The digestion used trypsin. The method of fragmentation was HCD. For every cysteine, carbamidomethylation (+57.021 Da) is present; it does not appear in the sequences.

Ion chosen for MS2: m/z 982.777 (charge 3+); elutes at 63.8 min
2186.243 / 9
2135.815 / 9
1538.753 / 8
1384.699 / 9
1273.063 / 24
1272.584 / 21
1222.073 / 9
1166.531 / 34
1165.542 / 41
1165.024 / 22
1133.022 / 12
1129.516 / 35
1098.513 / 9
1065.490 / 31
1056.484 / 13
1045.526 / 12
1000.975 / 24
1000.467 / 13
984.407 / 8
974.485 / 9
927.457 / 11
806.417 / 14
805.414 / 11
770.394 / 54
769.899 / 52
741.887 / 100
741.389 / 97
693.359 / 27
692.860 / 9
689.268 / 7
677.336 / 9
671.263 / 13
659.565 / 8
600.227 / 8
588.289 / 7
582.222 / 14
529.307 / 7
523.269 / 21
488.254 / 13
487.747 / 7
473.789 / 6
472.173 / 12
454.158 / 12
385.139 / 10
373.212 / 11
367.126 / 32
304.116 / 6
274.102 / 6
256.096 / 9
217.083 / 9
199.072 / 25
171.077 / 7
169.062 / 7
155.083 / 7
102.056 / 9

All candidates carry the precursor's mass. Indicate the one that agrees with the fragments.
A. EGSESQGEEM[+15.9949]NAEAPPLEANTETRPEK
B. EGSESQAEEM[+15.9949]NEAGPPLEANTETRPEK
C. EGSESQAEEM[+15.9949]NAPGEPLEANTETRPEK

B, which is EGSESQAEEM[+15.9949]NEAGPPLEANTETRPEK.

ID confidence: 99%
Fragment ions:
  373.212 y3+
  529.307 y4+
  974.485 y8+
  487.747 y8++
  1045.526 y9+
  523.269 y9++
  1384.699 y12+
  692.860 y12++
  741.389 y13++
  1538.753 y14+
  769.899 y14++
  805.414 y15++
  1000.467 y18++
  1129.516 y20++
  1165.024 y21++
  1272.584 y23++
  274.102 b3+
  689.268 b7+
  1056.484 y19-NH3++
  169.062 b2-H2O+
  256.096 b3-H2O+
  385.139 b4-H2O+
  472.173 b5-H2O+
  600.227 b6-H2O+
  671.263 b7-H2O+
  102.056 a1+
  155.083 int. GP
  199.072 int. SE-H2O
  217.083 int. SE
  741.887 y13++ isotope
  770.394 y14++ isotope
  1000.975 y18++ isotope